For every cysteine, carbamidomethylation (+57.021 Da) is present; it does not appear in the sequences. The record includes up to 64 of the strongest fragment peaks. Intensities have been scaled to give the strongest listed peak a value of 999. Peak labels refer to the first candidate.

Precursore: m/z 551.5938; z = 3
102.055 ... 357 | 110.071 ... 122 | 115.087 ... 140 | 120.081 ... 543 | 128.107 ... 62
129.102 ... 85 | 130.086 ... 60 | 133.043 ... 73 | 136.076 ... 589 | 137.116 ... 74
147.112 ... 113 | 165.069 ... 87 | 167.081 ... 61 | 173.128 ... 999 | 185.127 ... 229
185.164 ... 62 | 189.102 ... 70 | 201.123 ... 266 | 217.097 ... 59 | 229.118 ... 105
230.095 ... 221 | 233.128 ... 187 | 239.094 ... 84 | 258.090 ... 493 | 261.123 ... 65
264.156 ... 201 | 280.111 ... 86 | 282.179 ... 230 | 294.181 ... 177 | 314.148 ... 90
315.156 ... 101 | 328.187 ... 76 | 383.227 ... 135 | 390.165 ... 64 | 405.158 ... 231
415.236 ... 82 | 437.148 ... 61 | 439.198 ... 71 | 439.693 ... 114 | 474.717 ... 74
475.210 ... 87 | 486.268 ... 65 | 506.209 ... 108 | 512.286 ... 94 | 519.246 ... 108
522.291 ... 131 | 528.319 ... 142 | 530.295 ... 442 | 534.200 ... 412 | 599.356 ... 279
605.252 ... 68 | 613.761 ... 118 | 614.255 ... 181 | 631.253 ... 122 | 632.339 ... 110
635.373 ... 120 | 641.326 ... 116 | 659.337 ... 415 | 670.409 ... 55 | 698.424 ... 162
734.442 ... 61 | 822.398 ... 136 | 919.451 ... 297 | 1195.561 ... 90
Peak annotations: 185.127 y1, 282.179 y2, 383.227 y3, 530.295 y4, 659.337 y5, 822.398 y6, 919.451 y7, 1195.561 y9, 201.123 b2, 512.286 y4-H2O, 641.326 y5-H2O, 173.128 a2, 230.095 int. PC-CO, 233.128 int. PY-CO, 258.090 int. PC, 261.123 int. PY, 390.165 int. EPY, 405.158 int. PCF, 437.148 int. CFE, 534.200 int. PCFE, 631.253 int. PCFEP, 102.055 E immonium, 120.081 F immonium, 133.043 C(cam) immonium, 136.076 Y immonium
Possible identities: {"SLPCFEPYEFTPR[+10.0083]": "99%"}
Modified residues: a heavy SILAC label on R13 | Chemical formula: C70[13C]6H107N13[15N]4O22S | Monoisotopic mass: 1651.7580 Da | Mass error: +1.0 ppm | Share of listed intensity explained: 63% | Protein match: DNA-directed RNA polymerase I subunit RPA1 (POLR1A, O95602) | Precursor neutral mass: 1651.760 Da | Order not fixed by the main ion series: S1-L2, P3-C4, F5-E6

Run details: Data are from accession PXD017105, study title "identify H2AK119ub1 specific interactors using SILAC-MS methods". Sample from Homo sapiens. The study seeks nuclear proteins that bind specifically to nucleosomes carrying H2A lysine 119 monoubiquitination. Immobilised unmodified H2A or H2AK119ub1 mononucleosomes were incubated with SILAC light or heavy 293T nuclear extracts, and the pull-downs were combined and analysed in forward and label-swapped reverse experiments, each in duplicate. Sample conditions: strain: HEK293T; material: nuclear extract pull-down; extract: mononucleosome pull-down, in-gel digest; bait: H2AK119ub1 mononucleosome and unmodified H2A mononucleosome mixed. Enzymatic digestion was performed using trypsin. The instrument was Q Exactive, and the fragmentation method was HCD.